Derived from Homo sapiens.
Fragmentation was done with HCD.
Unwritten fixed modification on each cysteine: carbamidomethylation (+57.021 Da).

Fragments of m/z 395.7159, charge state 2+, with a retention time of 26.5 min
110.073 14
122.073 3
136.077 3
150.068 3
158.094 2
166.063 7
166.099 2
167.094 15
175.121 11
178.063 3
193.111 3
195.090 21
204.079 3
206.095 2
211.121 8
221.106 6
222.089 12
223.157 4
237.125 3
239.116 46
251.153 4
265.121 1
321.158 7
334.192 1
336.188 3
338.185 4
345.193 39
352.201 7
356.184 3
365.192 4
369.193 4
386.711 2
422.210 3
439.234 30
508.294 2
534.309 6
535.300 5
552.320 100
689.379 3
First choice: THLTYR
Certainty: high, 99%
Lower-ranked matches: none found
Modified residues: none
Chemical formula: C35H55N11O10
Precursor error: +4.9 ppm
Explained intensity: 77%
Bonds covered: 5 of 5
Neutral mass: 789.417 Da
Order not fixed by the main ion series: none
Fragment matches: y_1 at 175.121 | y_2 at 338.185 | y_3 at 439.234 | y_4 at 552.320 | y_5 at 689.379 | y_5++ at 345.193 | b_2 at 239.116 | b_3 at 352.201 | y_1-NH3 at 158.094 | y_2-NH3 at 321.158 | y_3-NH3 at 422.210 | y_4-H2O at 534.309 | y_5-H2O++ at 336.188 | b_2-H2O at 221.106 | b_3-H2O at 334.192 | a_2 at 211.121 | parent-H2O++ at 386.711 | internal-HL-CO at 223.157 | internal-TY-CO at 237.125 | internal-HL at 251.153 | internal-TY at 265.121 | immonium H at 110.073 | immonium Y at 136.077